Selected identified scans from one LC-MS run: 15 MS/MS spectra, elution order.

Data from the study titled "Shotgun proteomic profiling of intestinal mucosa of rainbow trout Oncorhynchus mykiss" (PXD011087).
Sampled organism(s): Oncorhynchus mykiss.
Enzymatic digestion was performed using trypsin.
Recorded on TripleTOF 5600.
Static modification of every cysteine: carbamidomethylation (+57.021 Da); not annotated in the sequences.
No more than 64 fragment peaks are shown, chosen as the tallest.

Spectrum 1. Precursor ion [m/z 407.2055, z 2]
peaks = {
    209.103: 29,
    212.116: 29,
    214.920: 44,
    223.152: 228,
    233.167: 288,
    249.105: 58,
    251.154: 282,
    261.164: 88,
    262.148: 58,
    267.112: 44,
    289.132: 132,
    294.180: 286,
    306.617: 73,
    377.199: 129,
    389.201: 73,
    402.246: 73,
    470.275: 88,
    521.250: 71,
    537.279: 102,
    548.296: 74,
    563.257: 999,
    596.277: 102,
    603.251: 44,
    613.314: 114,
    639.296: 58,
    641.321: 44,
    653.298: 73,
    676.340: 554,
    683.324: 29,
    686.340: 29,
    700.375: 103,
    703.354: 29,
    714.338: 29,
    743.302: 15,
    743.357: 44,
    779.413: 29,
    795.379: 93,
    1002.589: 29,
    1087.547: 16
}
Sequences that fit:
1. HLGEAMR (good, 85%)
2. something else (speculative, 15%)
Bond coverage: 4 of 6 | Stretches of unproven order: G3-E4, A5-M6
Peak assignments:
ion	m/z
a2	223.152
b2	251.154
y2-NH3	289.132
y3	377.199
y5	563.257
b6	639.296
y6	676.340

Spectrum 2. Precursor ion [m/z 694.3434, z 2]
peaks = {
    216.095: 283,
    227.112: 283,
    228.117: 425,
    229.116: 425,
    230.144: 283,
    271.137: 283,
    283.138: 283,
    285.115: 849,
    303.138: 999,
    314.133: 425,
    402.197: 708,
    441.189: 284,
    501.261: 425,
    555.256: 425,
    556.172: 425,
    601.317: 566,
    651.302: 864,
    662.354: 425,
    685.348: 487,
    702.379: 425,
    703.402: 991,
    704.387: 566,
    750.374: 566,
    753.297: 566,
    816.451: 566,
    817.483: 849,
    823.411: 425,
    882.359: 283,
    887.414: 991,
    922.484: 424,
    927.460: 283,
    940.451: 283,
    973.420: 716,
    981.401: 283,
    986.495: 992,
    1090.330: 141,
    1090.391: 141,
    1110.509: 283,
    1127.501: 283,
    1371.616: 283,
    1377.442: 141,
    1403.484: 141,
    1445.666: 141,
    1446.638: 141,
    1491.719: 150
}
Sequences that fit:
1. SNTVVHVWM[Oxidation]GNK (good, 90%)
Bond coverage: 4 of 11 | Stretches of unproven order: S1-V4, W8-K12
Peak assignments:
ion	m/z
b3-H2O	285.115
b4	402.197
b5	501.261
b10-H2O++	555.256
y5	651.302
prec-H2O++	685.348
y6	750.374
y7	887.414
y8	986.495
b10-NH3	1110.509

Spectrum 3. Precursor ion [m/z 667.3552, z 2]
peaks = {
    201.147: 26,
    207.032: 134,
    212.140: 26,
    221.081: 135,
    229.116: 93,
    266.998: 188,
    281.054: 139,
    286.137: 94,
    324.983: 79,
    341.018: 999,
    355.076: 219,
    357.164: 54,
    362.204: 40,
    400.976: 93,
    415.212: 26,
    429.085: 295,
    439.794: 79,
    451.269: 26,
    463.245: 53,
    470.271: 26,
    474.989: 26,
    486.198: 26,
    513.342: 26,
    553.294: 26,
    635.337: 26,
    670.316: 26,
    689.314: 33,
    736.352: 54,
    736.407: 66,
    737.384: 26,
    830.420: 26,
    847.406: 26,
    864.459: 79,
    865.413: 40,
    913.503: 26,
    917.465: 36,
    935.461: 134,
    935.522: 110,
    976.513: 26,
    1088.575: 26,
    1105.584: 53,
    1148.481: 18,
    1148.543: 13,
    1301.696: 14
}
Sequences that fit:
1. DLGLAQTTATNTK (firm, 99%)
Bond coverage: 7 of 12 | Stretches of unproven order: D1-L2, Q6-T7, T8-A9, N11-K13
Peak assignments:
ion	m/z
b2	229.116
b3	286.137
y3	362.204
y4	463.245
y11++	553.294
y6	635.337
y8-NH3	847.406
y8	864.459
y9-H2O	917.465
y9	935.461
y11-NH3	1088.575
y11	1105.584

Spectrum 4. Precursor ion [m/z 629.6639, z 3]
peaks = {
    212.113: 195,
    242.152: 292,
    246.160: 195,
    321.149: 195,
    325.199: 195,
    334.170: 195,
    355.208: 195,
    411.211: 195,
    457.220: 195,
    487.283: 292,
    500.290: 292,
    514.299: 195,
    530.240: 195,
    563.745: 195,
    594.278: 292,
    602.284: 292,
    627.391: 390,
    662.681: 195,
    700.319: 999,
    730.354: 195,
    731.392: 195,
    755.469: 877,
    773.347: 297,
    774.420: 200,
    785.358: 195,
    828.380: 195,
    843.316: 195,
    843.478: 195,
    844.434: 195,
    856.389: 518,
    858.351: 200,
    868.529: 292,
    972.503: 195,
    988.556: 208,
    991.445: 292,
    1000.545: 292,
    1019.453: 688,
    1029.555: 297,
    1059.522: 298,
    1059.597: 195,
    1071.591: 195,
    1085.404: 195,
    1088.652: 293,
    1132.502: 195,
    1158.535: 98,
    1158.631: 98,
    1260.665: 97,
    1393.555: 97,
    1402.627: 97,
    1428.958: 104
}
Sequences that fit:
1. RGENQDVGYIQLNRPK (good, 90%)
Bond coverage: 3 of 15 | Stretches of unproven order: R1-G8, I10-Q11, L12-K16
Peak assignments:
ion	m/z
y5	627.391
b8	856.389
y7	868.529
b9	1019.453
y9-NH3	1071.591

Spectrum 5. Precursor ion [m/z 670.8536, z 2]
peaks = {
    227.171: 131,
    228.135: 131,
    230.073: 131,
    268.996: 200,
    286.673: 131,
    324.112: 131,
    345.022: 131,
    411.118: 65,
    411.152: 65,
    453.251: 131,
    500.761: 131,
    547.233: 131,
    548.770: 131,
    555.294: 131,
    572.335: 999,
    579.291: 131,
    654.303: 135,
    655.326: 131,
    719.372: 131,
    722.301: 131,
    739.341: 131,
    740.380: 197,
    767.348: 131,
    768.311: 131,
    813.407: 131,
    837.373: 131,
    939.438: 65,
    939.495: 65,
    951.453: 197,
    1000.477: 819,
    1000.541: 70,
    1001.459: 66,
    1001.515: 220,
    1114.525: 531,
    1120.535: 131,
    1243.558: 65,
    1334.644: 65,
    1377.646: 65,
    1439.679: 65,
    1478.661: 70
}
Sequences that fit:
1. IINPSEDPQLSK (good, 90%)
Bond coverage: 3 of 11 | Stretches of unproven order: P4-D7, P8-K12
Peak assignments:
ion	m/z
b2	227.171
y9++	500.761
y10-H2O++	548.770
y5	572.335
y9	1000.477
y10	1114.525

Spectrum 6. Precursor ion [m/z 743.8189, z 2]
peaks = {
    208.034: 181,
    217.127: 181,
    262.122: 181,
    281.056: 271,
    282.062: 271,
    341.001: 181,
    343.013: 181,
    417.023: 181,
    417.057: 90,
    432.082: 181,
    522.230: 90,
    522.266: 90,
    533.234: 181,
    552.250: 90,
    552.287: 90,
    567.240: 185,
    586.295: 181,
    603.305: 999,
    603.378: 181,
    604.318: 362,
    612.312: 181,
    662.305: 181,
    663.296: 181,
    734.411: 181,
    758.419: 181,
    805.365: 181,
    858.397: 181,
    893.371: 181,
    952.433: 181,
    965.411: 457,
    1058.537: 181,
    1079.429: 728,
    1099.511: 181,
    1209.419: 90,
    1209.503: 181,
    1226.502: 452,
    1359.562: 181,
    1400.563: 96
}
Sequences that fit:
1. YPFNCSDPTTER (good, 90%)
Bond coverage: 5 of 11 | Stretches of unproven order: Y1-P2, S6-D7, P8-R12
Peak assignments:
ion	m/z
b4	522.230
y5	603.305
y7	805.365
y9	1079.429
y10	1226.502

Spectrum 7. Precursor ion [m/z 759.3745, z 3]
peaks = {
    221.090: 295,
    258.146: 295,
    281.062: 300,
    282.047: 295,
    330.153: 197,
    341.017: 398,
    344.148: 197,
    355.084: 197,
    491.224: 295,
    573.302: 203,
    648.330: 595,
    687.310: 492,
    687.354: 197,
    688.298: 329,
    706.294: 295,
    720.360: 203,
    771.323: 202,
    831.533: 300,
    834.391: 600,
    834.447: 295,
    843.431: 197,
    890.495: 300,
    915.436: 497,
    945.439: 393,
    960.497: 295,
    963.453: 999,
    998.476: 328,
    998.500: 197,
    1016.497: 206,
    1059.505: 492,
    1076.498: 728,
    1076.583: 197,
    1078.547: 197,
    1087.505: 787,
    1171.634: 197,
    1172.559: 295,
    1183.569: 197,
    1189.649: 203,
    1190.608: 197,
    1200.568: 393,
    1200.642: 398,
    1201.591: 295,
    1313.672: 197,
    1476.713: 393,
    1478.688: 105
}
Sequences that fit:
1. RTNSNNIDTALIEGESREEK (good, 90%)
Bond coverage: 7 of 19 | Stretches of unproven order: R1-N6, T9-A10, G14-E15, S16-K20
Peak assignments:
ion	m/z
y2-H2O	258.146
y5	648.330
b6	687.310
y7	834.391
b8	915.436
b9-H2O	998.476
y9-NH3	1059.505
b10	1087.505
y10-NH3	1172.559
b11-NH3	1183.569
b12	1313.672
y13	1476.713

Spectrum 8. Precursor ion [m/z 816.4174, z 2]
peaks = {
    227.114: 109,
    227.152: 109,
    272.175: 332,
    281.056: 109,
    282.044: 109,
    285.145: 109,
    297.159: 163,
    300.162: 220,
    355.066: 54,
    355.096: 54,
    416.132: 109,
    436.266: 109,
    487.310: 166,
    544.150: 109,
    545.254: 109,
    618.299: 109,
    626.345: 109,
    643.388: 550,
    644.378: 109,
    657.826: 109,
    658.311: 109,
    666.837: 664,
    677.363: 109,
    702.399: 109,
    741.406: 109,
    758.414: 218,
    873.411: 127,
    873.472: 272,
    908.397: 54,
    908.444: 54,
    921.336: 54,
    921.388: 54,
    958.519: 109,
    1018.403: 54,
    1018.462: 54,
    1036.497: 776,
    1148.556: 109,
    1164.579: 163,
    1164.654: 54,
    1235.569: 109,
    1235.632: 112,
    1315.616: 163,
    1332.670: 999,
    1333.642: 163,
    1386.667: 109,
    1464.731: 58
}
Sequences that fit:
1. WLPAQYDDGVSRPK (good, 90%)
Bond coverage: 6 of 13 | Stretches of unproven order: W1-L2, Y6-D7, G9-K14
Peak assignments:
ion	m/z
a2	272.175
y11++	618.299
y6	643.388
y12-H2O++	657.826
y12-NH3++	658.311
y12++	666.837
y7	758.414
y9	1036.497
y10	1164.579
y12-NH3	1315.616
y12	1332.670

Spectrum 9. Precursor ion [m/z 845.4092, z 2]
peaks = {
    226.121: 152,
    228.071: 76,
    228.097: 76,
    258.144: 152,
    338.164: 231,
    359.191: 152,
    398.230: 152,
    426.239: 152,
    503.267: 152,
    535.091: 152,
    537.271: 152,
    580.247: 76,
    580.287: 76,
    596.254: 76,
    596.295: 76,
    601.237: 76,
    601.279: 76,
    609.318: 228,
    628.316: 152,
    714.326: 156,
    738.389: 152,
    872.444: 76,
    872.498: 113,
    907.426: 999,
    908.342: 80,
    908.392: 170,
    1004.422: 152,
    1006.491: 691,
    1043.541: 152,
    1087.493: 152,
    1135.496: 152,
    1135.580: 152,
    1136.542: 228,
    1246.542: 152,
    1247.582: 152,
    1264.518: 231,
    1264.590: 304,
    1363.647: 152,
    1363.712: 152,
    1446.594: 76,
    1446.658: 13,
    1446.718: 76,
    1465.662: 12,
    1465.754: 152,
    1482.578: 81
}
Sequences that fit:
1. GPATVEEVPTEFEER (good, 90%)
Bond coverage: 6 of 14 | Stretches of unproven order: G1-A3, P9-E11, F12-R15
Peak assignments:
ion	m/z
b3	226.121
b5	426.239
b6-H2O	537.271
y4	580.287
y7	907.426
y8	1006.491
y10	1264.590
y11	1363.647

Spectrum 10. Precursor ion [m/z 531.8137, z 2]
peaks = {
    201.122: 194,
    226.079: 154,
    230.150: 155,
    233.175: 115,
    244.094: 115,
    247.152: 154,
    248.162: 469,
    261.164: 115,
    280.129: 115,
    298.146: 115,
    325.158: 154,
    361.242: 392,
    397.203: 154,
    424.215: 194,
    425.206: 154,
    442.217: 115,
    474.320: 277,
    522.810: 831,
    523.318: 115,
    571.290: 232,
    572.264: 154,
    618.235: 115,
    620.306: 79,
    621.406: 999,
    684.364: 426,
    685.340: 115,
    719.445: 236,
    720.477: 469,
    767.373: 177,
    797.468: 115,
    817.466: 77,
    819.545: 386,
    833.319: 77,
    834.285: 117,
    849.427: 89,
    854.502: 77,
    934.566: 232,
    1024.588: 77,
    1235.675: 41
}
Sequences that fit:
1. QDVVFLITK (firm, 99%)
Bond coverage: 7 of 8 | Stretches of unproven order: T8-K9
Peak assignments:
ion	m/z
b2-H2O	226.079
y2-H2O	230.150
b2	244.094
y2	248.162
b3-H2O	325.158
y3	361.242
b4-H2O	424.215
b4-NH3	425.206
y4	474.320
prec-H2O++	522.810
b5-H2O	571.290
b5-NH3	572.264
y5	621.406
b6-H2O	684.364
y6	720.477
b7-H2O	797.468
y7	819.545
y8	934.566

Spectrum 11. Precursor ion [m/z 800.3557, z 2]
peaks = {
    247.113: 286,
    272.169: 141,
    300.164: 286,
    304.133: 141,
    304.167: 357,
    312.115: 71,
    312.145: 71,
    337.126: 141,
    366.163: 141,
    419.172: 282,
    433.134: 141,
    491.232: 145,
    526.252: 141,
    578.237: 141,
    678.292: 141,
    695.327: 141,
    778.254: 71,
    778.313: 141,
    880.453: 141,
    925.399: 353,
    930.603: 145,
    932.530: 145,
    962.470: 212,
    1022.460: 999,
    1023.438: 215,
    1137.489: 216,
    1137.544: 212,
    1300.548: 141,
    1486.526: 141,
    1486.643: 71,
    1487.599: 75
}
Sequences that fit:
1. IGEYDPFMVEDER (firm, 99%)
Bond coverage: 6 of 12 | Stretches of unproven order: G2-E3, F7-D11, E12-R13
Peak assignments:
ion	m/z
y2	304.167
b5	578.237
y7	925.399
y8	1022.460
y9	1137.489
y10	1300.548
y12	1486.643

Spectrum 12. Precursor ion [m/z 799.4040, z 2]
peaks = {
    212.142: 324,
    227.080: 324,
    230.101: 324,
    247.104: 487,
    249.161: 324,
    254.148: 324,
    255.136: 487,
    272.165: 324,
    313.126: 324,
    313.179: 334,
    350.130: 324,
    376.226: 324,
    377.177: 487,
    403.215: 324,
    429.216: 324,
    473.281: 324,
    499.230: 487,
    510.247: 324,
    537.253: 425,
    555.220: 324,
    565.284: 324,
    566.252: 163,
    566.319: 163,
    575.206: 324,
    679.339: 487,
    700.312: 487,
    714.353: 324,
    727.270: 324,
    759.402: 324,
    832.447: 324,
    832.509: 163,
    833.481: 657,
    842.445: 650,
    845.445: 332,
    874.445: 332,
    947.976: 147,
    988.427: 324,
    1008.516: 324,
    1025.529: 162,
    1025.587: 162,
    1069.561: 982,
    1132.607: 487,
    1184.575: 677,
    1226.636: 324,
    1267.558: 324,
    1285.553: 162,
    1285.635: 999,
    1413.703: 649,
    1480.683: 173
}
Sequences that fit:
1. AIQTDQVYLYMPR (good, 90%)
Bond coverage: 5 of 12 | Stretches of unproven order: A1-I2, Q6-Y10, M11-R13
Peak assignments:
ion	m/z
y3	403.215
y8	1069.561
y9	1184.575
y10	1285.635
y11	1413.703

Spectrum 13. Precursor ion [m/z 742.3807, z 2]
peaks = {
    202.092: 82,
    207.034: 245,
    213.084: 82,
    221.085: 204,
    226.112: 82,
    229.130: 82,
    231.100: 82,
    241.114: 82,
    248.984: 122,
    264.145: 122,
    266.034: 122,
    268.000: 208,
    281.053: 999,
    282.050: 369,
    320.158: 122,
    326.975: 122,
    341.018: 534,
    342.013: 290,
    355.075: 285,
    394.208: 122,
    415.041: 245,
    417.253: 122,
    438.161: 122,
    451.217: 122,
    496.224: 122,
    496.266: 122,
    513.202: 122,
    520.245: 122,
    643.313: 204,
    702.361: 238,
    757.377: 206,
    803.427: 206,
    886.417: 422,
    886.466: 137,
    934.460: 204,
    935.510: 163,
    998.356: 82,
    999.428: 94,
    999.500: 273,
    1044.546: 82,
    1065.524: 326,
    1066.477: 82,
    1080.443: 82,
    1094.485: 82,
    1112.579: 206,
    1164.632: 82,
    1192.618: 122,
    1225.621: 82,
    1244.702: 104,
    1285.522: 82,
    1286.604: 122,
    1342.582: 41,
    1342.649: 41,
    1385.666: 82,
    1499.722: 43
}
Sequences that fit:
1. EELLLENFSAYR (good, 90%)
Bond coverage: 6 of 11 | Stretches of unproven order: E1-L3, S9-R12
Peak assignments:
ion	m/z
a2	231.100
y4	496.266
y5	643.313
y6	757.377
y7	886.417
y8	999.500
y9	1112.579

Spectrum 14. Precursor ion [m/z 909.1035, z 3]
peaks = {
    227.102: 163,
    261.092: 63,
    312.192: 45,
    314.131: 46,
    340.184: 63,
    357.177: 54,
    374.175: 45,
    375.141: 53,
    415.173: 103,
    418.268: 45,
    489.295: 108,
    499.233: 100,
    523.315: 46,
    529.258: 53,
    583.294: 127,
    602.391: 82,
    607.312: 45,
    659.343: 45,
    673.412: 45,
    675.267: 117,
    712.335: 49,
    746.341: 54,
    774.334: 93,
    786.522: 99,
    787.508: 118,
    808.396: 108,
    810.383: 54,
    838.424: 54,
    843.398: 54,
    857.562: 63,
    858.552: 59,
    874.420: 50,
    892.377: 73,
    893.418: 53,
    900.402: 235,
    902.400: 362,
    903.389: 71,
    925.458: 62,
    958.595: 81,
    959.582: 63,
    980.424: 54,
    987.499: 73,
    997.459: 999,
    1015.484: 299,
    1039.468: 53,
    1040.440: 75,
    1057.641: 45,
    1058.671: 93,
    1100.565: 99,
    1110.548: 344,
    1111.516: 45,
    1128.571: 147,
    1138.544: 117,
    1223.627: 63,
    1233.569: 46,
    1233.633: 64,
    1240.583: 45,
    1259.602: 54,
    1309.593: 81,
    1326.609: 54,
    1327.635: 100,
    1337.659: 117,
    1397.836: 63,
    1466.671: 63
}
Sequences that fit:
1. SDRDSNVQILMENIIPGMEFNFR (firm, 99%)
Bond coverage: 14 of 22 | Stretches of unproven order: S1-N6, F20-R23
Peak assignments:
ion	m/z
int. ME	261.092
int. ENI	357.177
int. LME	374.175
y8++	499.233
y4	583.294
b6	675.267
y5	712.335
a7	746.341
b7	774.334
b14++	808.396
y6	843.398
y7	900.402
b8	902.400
y8-NH3	980.424
y8	997.459
b9	1015.484
y9	1110.548
b10	1128.571
y10	1223.627
b11	1259.602
y11	1337.659

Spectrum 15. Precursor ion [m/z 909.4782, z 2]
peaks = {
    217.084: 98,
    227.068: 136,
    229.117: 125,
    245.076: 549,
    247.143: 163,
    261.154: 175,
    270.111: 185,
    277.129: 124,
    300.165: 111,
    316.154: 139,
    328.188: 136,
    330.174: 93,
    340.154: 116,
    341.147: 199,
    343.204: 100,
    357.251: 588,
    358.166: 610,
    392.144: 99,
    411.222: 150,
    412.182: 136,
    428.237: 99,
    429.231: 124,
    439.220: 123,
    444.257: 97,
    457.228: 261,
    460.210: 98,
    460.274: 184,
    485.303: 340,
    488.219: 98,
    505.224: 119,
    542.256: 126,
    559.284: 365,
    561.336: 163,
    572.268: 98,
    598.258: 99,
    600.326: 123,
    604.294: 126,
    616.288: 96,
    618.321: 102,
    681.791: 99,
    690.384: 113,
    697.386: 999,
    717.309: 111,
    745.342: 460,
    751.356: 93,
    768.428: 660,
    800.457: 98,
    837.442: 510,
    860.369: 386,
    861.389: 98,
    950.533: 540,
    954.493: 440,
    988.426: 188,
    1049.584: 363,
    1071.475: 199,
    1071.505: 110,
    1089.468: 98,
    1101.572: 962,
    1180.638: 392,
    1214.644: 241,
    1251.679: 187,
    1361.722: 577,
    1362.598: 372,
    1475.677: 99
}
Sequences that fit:
1. EDLVFIFWAPDGAPLK (firm, 99%)
Bond coverage: 11 of 15 | Stretches of unproven order: E1-D2, G12-A13, P14-K16
Peak assignments:
ion	m/z
a2	217.084
b2-H2O	227.068
int. DL	229.117
b2	245.076
int. VF	247.143
int. DLV	328.188
b3-H2O	340.154
int. APDG	341.147
y3	357.251
b3	358.166
a4	429.231
b4-H2O	439.220
b4	457.228
y5	485.303
y6	600.326
b5	604.294
y7	697.386
y8	768.428
y9	954.493
y10	1101.572
y11	1214.644
y12	1361.722